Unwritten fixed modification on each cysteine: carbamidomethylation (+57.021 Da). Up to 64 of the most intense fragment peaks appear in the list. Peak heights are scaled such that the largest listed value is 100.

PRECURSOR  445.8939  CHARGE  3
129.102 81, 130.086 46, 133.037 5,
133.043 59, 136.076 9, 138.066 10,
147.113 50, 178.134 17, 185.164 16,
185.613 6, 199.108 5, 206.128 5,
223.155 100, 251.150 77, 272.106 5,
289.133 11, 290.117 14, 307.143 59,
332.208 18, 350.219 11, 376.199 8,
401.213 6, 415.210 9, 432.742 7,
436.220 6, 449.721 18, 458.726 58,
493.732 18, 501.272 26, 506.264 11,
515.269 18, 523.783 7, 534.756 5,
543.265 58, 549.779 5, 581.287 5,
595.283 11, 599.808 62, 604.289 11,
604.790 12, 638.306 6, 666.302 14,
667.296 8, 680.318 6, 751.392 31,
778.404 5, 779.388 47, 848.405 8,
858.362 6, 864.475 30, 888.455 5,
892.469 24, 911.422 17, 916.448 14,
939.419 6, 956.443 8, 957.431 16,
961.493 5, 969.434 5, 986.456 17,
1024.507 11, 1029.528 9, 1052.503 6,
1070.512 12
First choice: HLVYRCSICK
Certainty: 99%
Modifications: only the fixed ones | Elemental formula: C57H94N18O15S2 | Precursor mass error: +0.8 ppm | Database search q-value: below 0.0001 | Source protein: Uncharacterized protein LOC113508980 isoform X1 (LOC113508980, A0A7E5X457) | Neutral mass: 1334.660 Da
Labelled peaks:
y1-H2O 129.102
y1-NH3 130.086
imm(C(cam)) 133.043
imm(Y) 136.076
y1 147.113
a2 223.155
b2 251.150
y2-H2O 289.133
y2-NH3 290.117
y2 307.143
b3-H2O 332.208
b3 350.219
b6++ 415.210
b7-H2O++ 449.721
b7++ 458.726
y7++ 493.732
b8-H2O++ 506.264
b8++ 515.269
y8-NH3++ 534.756
y8++ 543.265
b9++ 595.283
y9++ 599.808
y5 667.296
a7 888.455
b7 916.448
y7-NH3 969.434
y7 986.456
b8 1029.528

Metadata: Taxonomy: Trichoplusia ni. Sample details: strain: High Five cells; material: purified recombinant human UBR4/KCMF1/CALM1 complex with copurified insect proteins; extract: HisTrap affinity and size-exclusion purification. Protease used: trypsin. MS2 spectra: HCD, acquired on Orbitrap Exploris 480.